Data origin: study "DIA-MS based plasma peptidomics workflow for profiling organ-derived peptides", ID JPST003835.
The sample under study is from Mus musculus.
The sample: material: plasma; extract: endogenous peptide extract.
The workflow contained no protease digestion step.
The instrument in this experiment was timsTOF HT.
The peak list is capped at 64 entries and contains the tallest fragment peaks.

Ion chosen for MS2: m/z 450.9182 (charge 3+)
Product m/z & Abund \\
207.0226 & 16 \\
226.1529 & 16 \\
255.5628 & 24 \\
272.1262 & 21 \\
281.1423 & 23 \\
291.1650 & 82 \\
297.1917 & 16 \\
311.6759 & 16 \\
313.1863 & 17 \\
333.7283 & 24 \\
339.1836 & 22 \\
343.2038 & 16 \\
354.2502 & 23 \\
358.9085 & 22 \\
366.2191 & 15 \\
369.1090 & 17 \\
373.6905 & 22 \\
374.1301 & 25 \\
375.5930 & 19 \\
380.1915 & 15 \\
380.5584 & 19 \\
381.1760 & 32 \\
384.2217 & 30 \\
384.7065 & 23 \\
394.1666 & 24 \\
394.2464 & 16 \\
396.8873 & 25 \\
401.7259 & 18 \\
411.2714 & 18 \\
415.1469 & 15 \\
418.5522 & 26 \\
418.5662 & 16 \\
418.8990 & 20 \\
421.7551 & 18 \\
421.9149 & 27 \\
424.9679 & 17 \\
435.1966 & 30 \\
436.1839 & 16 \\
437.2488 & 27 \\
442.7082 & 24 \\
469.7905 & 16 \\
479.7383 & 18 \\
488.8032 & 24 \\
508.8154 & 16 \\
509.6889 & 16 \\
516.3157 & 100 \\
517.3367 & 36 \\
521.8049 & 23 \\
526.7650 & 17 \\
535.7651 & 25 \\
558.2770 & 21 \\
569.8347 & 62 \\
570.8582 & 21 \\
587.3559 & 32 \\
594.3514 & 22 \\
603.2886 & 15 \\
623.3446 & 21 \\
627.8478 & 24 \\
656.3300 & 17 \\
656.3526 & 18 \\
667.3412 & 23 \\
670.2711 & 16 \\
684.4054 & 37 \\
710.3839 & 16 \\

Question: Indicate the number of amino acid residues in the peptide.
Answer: Number of residues: 14.

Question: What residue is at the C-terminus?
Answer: Serine, written S.

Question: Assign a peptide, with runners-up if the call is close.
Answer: PDPAKSAPAPKKGS
Chance of being right: 99%

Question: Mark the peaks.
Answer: {"516.32": "y5", "291.17": "y3", "569.83": "y12^2", "684.41": "y7", "381.18": "b4", "587.36": "y6", "384.22": "PAKS internal", "354.25": "PKK internal", "667.34": "b7", "373.69": "b8-18^2", "623.34": "b13^2", "418.90": "y13^3 M+1", "411.27": "PKKG internal", "297.19": "PAK internal", "394.25": "PAPK internal", "418.57": "y13^3"}